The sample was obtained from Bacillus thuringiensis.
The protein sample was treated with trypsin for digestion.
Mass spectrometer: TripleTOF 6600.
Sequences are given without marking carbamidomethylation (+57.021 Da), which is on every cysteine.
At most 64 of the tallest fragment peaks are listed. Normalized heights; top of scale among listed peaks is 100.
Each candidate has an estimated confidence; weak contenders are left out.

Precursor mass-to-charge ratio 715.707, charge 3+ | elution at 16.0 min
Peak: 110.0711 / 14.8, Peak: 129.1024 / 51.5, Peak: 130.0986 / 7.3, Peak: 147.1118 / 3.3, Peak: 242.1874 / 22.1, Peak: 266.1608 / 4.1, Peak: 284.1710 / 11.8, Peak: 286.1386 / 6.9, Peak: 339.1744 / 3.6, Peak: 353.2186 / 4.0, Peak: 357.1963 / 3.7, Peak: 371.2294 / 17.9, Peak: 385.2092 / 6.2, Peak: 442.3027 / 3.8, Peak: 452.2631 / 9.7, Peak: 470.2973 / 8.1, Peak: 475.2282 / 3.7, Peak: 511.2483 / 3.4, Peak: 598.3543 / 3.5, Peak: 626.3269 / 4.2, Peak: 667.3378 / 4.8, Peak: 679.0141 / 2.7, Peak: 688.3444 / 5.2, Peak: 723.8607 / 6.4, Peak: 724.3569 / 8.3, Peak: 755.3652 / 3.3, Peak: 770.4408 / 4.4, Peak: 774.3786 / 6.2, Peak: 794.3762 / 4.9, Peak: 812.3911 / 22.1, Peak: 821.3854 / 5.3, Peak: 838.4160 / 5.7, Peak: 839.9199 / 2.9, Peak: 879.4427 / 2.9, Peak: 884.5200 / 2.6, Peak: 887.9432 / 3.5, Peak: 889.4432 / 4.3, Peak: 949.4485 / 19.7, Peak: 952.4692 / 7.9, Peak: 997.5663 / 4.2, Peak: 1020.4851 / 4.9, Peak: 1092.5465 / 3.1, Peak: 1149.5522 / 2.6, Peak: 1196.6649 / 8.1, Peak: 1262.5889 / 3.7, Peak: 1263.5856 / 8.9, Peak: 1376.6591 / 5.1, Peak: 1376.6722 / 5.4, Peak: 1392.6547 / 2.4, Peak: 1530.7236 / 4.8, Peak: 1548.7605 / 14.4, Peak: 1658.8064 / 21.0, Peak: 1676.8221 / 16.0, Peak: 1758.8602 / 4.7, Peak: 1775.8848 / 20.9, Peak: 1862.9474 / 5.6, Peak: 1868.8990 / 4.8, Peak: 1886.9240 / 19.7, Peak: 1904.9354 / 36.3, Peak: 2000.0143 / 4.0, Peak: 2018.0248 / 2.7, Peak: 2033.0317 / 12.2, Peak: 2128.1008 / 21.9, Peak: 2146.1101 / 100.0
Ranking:
* LKEVQTALNQAHGESSPAHK 0.99
PTMs: none
Explained intensity: 53%
Backbone bonds with an ion: 16 of 19
Neutral mass: 2144.099 Da
Assignments: 147.1118 = y1 | 284.1710 = y2 | 452.2631 = y4 | 626.3269 = y6 | 755.3652 = y7 | 812.3911 = y8 | 949.4485 = y9 | 475.2282 = y9^2 | 1020.4851 = y10 | 1262.5889 = y12 | 688.3444 = y13^2 | 723.8607 = y14^2 | 774.3786 = y15^2 | 838.4160 = y16^2 | 887.9432 = y17^2 | 952.4692 = y18^2 | 242.1874 = b2 | 371.2294 = b3 | 470.2973 = b4 | 598.3543 = b5 | 770.4408 = b7 | 997.5663 = b9 | 1196.6649 = b11 | 129.1024 = y1-H2O | 266.1608 = y2-H2O | 794.3762 = y8-H2O | 1530.7236 = y15-NH3 | 1658.8064 = y16-NH3 | 879.4427 = y17-NH3^2 | 1886.9240 = y18-NH3 | 353.2186 = b3-H2O | 1676.8221 = b16-NH3 | 442.3027 = a4 | 110.0711 = immonium H | 724.3569 = y14^2 iso1